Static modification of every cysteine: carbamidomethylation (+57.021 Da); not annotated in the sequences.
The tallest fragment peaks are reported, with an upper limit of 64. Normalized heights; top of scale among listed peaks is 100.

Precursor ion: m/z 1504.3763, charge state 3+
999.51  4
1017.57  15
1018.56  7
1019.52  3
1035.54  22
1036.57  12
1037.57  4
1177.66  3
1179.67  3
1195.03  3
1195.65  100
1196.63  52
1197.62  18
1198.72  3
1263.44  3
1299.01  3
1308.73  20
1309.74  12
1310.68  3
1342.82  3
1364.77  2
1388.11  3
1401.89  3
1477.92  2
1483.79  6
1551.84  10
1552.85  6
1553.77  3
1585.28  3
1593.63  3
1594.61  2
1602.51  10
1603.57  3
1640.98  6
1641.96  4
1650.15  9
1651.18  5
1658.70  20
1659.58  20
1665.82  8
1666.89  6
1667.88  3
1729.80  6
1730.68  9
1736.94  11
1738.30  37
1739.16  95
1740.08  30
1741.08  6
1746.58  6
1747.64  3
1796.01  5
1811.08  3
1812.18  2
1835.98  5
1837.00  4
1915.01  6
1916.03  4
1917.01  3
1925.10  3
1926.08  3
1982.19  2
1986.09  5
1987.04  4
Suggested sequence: M(+15.99)FETFSYLPPLSDEQIAAQVDYIVANGWIPCLEFAESDK as its M+1 isotope
Confidence in the match: weak, 55%
Other candidates: M(+15.99)FETFSYLPPLSDEQIAAQVDYIVAN(+0.98)GWIPCLEFAESDK - very weak, 15%; M(+15.99)FETFSYLPPLSDEQIAAQ(+0.98)VDYIVANGWIPCLEFAESDK - very weak, 10%; M(+15.99)FETFSYLPPLSDEQ(+0.98)IAAQVDYIVANGWIPCLEFAESDK - very weak, 5%
From protein: Ribulose bisphosphate carboxylase small subunit, chloroplastic 2 (RBCS2, P08475)
Protein's organism: Chlamydomonas reinhardtii
Peak identities (first sequence):
mz,ion
1017.57,b8-H2O
1018.56,b8-H2O+i
1035.54,b8
1036.57,b8+i
1177.66,y10-H2O
1195.65,y10
1196.63,y10+i
1263.44,y22²⁺
1308.73,y11
1309.74,y11+i
1342.82,b11
1483.79,y26²⁺
1551.84,y13
1552.85,y13+i
1658.70,b29²⁺
1665.82,y14
1666.89,y14+i
1736.94,y15
1738.30,y31²⁺
1835.98,y16
1837.00,y16+i
1915.01,b16
1916.03,b16+i
1986.09,b17
1987.04,b17+i

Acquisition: The origin of the sample is Chlamydomonas reinhardtii. Sample details: run type: fraction series; strain: UTEX 2337 (cell wall-less); material: whole cells; extract: nuclear extract (CelLytic PN kit); method: size exclusion fractionation (BioSep-SEC-s4000), Orbitrap Fusion; fraction: 27. Digestion was done with trypsin. Fragments were measured at unit resolution, so match them within 0.5 m/z.